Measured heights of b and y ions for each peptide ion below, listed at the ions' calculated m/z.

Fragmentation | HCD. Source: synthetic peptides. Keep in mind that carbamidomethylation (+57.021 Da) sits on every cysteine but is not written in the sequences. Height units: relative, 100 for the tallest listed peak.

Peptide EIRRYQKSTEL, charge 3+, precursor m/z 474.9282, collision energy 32
• 132.102;38 y1
• 243.134;17 b2
• 261.145;1 y2
• 278.172;2 b4^2+
• 359.703;1 b5^2+
• 362.192;1 y3
• 399.235;1 b3
• 423.733;18 b6^2+
• 487.780;10 b7^2+
• 512.775;1 y8^2+
• 531.296;5 b8^2+
• 577.319;1 y5
• 581.820;25 b9^2+
• 590.825;7 y9^2+
• 646.341;100 b10^2+
• 718.399;1 b5
• 846.458;1 b6

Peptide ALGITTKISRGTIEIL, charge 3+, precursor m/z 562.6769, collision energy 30
• 132.102;51 y1
• 185.128;16 b2
• 242.150;17 b3
• 245.186;13 y2
• 355.234;6 b4
• 456.282;4 b5
• 521.324;2 b10^2+
• 565.351;2 y10^2+
• 600.359;6 b12^2+
• 615.874;3 y11^2+
• 656.901;7 b13^2+
• 685.424;1 b7
• 721.422;100 b14^2+
• 751.451;17 y14^2+
• 777.964;16 b15^2+
• 798.508;2 b8
• 807.993;1 y15^2+
• 888.515;1 y8
• 1001.599;2 y9
• 1129.694;1 y10
• 1441.837;3 b14

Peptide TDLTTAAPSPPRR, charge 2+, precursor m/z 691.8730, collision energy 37
• 175.119;100 y1
• 217.082;45 b2
• 330.166;27 b3
• 355.209;20 y6^2+
• 390.727;32 y7^2+
• 431.214;11 b4
• 476.770;15 y9^2+
• 525.326;12 y4
• 583.836;80 y11^2+
• 674.336;16 b7
• 709.410;72 y6
• 780.448;22 y7
• 851.485;25 y8
• 952.532;13 y9
• 1208.627;12 b12

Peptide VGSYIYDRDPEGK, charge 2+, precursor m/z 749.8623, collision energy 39
• 147.113;21 y1
• 157.097;55 b2
• 204.134;100 y2
• 244.129;61 b3
• 333.177;17 y3
• 407.193;13 b4
• 430.230;96 y4
• 490.228;3 y8^2+
• 520.277;4 b5
• 545.257;6 y5
• 546.770;4 y9^2+
• 628.301;3 y10^2+
• 671.817;1 y11^2+
• 683.340;6 b6
• 700.328;4 y12^2+
• 701.358;41 y6
• 798.367;5 b7
• 816.385;26 y7
• 954.468;8 b8
• 979.448;100 y8
• 1069.495;46 b9
• 1092.532;51 y9
• 1255.595;13 y10
• 1295.590;7 b11
• 1342.627;8 y11
• 1352.612;2 b12
• 1399.649;17 y12

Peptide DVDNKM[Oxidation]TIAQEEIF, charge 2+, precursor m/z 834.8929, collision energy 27
• 166.086;27 y1
• 215.103;25 b2
• 279.170;67 y2
• 330.130;14 b3
• 408.213;6 y3
• 410.679;1 b7^2+
• 444.173;6 b4
• 467.221;10 b8^2+
• 502.740;17 b9^2+
• 537.255;9 y4
• 566.769;41 b10^2+
• 572.267;15 b5
• 631.290;98 b11^2+
• 665.314;10 y5
• 695.811;74 b12^2+
• 736.351;11 y6
• 752.353;6 b13^2+
• 820.351;21 b7
• 933.435;100 b8
• 1004.472;51 b9
• 1097.518;3 y9
• 1132.530;27 b10
• 1225.613;3 y10
• 1261.573;13 b11
• 1339.656;2 y11
• 1390.615;49 b12
• 1454.683;2 y12

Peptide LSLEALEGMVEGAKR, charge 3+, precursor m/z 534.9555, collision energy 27
• 175.119;3 y1
• 201.123;31 b2
• 216.140;1 y4^2+
• 280.661;1 y5^2+
• 303.214;1 y2
• 314.207;2 b3
• 374.251;1 y3
• 395.716;1 y7^2+
• 424.226;14 y8^2+
• 431.272;8 y4
• 443.250;4 b4
• 488.748;19 y9^2+
• 514.287;3 b5
• 545.290;31 y10^2+
• 560.315;12 y5
• 580.808;76 y11^2+
• 627.371;1 b6
• 645.330;81 y12^2+
• 659.383;10 y6
• 701.872;100 y13^2+
• 745.388;93 y14^2+
• 790.424;4 y7
• 813.435;2 b8
• 847.445;21 y8
• 944.476;1 b9
• 976.488;14 y9
• 1089.572;3 y10
• 1160.609;3 y11

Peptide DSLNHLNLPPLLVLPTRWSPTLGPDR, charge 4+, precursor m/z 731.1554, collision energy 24
• 175.119;2 y1
• 194.103;1 y3^2+
• 203.066;1 b2
• 222.614;1 y4^2+
• 279.156;1 y5^2+
• 378.206;4 y7^2+
• 387.199;1 y3
• 397.693;2 b7^2+
• 430.193;1 b4
• 444.220;4 y4
• 454.235;9 b8^2+
• 461.577;3 y12^3+
• 499.272;2 y13^3+
• 502.762;25 b9^2+
• 532.295;1 y14^3+
• 551.288;16 b10^2+
• 557.304;2 y5
• 567.252;1 b5
• 569.990;1 y15^3+
• 592.812;1 y10^2+
• 607.830;25 b11^2+
• 640.035;3 y17^3+
• 643.336;1 y11^2+
• 658.352;2 y6
• 664.372;39 b12^2+
• 672.386;98 y18^3+
• 680.336;2 b6
• 691.862;100 y12^2+
• 710.081;1 y19^3+
• 713.906;24 b13^2+
• 748.404;37 y13^2+
• 755.405;4 y7
• 770.448;5 b14^2+
• 794.379;9 b7
• 797.939;43 y14^2+
• 842.437;1 y8
• 854.481;24 y15^2+
• 869.490;1 y23^3+
• 869.499;1 b16^2+
• 907.463;48 b8
• 911.023;8 y16^2+
• 959.549;36 y17^2+
• 1004.516;1 b9
• 1008.075;7 y18^2+
• 1028.516;1 y9
• 1040.589;1 b18^2+
• 1084.105;1 b19^2+
• 1183.155;1 b21^2+
• 1214.653;5 b11
• 1327.737;3 b12
• 1426.805;1 b13
• 1539.889;1 b14

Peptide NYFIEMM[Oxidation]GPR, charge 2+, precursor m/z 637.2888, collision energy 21
• 278.114;56 b2
• 329.193;12 y3
• 425.182;57 b3
• 476.229;5 y4
• 498.736;11 y8^2+
• 538.266;17 b4
• 580.267;10 y9^2+
• 607.269;18 y5
• 736.312;52 y6
• 849.396;62 y7
• 945.384;3 b7
• 996.464;100 y8

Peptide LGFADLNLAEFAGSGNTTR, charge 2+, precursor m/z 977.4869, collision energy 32
• 171.113;3 b2
• 175.119;8 y1
• 276.167;3 y2
• 318.181;15 b3
• 377.214;2 y3
• 389.218;4 b4
• 491.257;3 y4
• 504.245;21 b5
• 548.279;8 y5
• 617.329;5 b6
• 635.311;7 y6
• 692.332;45 y7
• 731.372;8 b7
• 763.369;33 y8
• 844.456;6 b8
• 910.438;56 y9
• 1039.480;62 y10
• 1110.517;100 y11
• 1223.601;41 y12
• 1337.644;55 y13
• 1450.729;19 y14
• 1565.755;15 y15
• 1636.792;5 y16

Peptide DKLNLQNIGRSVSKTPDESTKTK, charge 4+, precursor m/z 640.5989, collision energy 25
• 147.113;13 y1
• 244.129;25 b2
• 248.160;11 y2
• 357.213;17 b3
• 453.232;58 y8^2+
• 471.256;6 b4
• 503.756;19 y9^2+
• 540.957;7 y15^3+
• 552.313;13 b15^3+
• 576.828;6 b10^2+
• 611.320;11 y11^2+
• 616.666;8 y17^3+
• 623.006;16 b17^3+
• 659.352;17 y18^3+
• 693.378;13 y6
• 697.046;19 y19^3+
• 735.061;80 y20^3+
• 771.412;6 b21^3+
• 772.755;100 y21^3+
• 777.442;23 b14^2+
• 827.965;19 b15^2+
• 905.457;26 y8

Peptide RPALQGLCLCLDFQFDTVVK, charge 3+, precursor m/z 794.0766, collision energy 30
• 147.113;25 y1
• 173.128;26 y3^2+
• 246.181;14 y2
• 438.282;14 b4
• 446.297;17 y4
• 448.742;36 b8^2+
• 505.284;18 b9^2+
• 561.324;28 y5
• 566.341;43 b5
• 585.300;24 b10^2+
• 623.362;22 b6
• 641.842;15 b11^2+
• 686.334;14 y11^2+
• 699.355;35 b12^2+
• 708.393;62 y6
• 736.446;81 b7
• 836.451;27 y7
• 896.477;66 b8
• 983.520;65 y8
• 1009.561;83 b9
• 1098.547;100 y9
• 1169.592;35 b10
• 1211.631;54 y10
• 1371.661;25 y11